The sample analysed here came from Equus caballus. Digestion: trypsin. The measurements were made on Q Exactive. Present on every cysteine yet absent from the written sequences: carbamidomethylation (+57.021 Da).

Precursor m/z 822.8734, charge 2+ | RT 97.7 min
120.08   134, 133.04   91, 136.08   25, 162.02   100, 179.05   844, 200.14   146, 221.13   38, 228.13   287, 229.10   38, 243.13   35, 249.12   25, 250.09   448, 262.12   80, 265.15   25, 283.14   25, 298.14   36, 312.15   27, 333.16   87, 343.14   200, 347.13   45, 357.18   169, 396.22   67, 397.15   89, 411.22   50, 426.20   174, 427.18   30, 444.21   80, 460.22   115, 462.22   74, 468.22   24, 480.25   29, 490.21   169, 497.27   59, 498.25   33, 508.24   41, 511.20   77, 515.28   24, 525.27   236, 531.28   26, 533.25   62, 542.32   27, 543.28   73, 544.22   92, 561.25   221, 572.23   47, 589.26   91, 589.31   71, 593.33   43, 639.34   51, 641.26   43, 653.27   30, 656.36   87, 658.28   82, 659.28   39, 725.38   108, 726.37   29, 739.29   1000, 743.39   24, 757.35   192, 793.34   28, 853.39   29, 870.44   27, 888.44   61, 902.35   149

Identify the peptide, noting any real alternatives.
NLESVLSYPMNFAC
Match confidence: very strong, 99%

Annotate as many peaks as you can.
179.05 (y1 +C), 250.09 (y2 +A), 397.15 (y3 +F), 511.20 (y4 +N), 739.29 (y6 +PM), 902.35 (y7 +Y), 228.13 (b2 +NL), 357.18 (b3 +E), 444.21 (b4 +S), 543.28 (b5 +V), 656.36 (b6 +L), 743.39 (b7 +S), 426.20 (b4-H2O), 427.18 (b4-NH3), 525.27 (b5-H2O), 639.34 (b6-NH3), 725.38 (b7-H2O), 888.44 (b8-H2O), 200.14 (a2), 515.28 (a5), 229.10 (int(PM)), 243.13 (int(LE)), 262.12 (int(NF)), 333.16 (int(NFA)), 343.14 (int(PMN)), 490.21 (int(PMNF)), 561.25 (int(PMNFA)), 120.08 (imm F), 133.04 (imm C(cam)), 136.08 (imm Y)

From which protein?
Serpin family G member 1 (SERPING1, F7CZW9), residues 260 to 273.